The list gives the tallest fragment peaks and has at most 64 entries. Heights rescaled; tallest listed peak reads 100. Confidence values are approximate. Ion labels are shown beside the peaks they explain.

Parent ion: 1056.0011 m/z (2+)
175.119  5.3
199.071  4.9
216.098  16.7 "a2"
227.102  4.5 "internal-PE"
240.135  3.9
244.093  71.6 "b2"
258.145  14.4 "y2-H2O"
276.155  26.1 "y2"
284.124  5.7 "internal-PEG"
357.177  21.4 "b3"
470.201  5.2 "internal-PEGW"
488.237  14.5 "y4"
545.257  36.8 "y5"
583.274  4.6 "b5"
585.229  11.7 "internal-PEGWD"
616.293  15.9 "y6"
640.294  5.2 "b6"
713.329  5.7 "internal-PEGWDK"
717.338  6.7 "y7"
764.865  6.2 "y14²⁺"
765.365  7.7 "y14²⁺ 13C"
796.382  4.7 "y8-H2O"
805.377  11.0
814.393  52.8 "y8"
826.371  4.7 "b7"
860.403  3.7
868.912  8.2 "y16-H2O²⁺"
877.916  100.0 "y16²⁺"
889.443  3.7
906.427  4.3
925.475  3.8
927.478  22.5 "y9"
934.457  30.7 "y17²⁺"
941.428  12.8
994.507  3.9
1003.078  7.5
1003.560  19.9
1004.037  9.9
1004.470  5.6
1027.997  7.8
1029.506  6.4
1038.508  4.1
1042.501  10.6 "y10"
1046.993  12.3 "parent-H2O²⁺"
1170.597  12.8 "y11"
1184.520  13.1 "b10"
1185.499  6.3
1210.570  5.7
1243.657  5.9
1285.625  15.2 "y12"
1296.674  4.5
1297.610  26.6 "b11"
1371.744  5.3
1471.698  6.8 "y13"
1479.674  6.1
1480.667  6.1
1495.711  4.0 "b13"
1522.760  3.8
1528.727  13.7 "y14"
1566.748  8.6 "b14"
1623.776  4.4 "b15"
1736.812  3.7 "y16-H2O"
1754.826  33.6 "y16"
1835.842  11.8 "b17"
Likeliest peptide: (+57.02)-GELPEGWDKDLPTAGPDEK - likely, 65%; else GE(+57.02)LPEGWDKDLPTAGPDEK - long shot, 10%; else something else - long shot, 25%
These differ only in where the modification sits.
Observed mass: 2109.988 Da

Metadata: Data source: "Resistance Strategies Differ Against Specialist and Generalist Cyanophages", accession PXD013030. Sample conditions: organism: Synechococcus; treatment: cyanophage infection. Peptides were produced with trypsin as the protease. Data were collected with HCD fragmentation on Q Exactive.